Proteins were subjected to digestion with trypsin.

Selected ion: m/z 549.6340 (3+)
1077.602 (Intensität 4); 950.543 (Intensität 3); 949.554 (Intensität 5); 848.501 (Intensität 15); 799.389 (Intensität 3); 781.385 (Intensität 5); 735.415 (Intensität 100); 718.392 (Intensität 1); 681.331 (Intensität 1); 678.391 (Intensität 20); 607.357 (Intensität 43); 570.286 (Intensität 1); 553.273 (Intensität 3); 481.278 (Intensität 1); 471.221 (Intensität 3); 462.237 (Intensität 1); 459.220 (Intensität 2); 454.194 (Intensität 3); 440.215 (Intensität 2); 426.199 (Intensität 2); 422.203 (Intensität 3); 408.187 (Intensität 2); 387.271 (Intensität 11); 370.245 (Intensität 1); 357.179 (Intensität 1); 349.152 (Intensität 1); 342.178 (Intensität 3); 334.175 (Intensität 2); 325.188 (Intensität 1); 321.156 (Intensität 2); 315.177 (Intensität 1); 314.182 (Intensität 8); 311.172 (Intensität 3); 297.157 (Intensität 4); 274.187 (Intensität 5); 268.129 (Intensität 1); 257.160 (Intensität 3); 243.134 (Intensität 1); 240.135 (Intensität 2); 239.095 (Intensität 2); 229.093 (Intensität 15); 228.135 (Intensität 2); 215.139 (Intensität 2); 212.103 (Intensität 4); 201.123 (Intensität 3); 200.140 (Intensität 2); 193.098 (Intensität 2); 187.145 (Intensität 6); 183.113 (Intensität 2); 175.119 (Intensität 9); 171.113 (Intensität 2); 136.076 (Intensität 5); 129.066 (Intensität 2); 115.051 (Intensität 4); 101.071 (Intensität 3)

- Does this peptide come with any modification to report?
  No modification to report.

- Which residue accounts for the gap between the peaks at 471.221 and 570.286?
  Delta = 99.065; match: valine (V) (residue mass 99.068).

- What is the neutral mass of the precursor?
  The expression (m/z − 1.00728) × 3 evaluates to 1645.880 Da.

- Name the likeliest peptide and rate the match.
  GGNIEVGATLGAGYIVR
Confidence: confident

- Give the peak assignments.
  175.119 is y1; 274.187 is y2; 387.271 is y3; 607.357 is y5; 678.391 is y6; 735.415 is y7; 848.501 is y8; 949.554 is y9; 1077.602 is y11; 115.051 is b2; 229.093 is b3; 342.178 is b4; 471.221 is b5; 570.286 is b6; 799.389 is b9; 257.160 is y2-NH3; 370.245 is y3-NH3; 718.392 is y7-NH3; 454.194 is b5-NH3; 781.385 is b9-H2O; 314.182 is a4; 101.071 is internal-GA-CO; 129.066 is internal-GA; 171.113 is internal-LG; 187.145 is internal-TL-CO; 200.140 is internal-NI-CO; 215.139 is internal-TL; 228.135 is internal-NI; 243.134 is internal-IE; 334.175 is internal-GYI; 349.152 is internal-GAGY; 357.179 is internal-NIE; 136.076 is immonium Y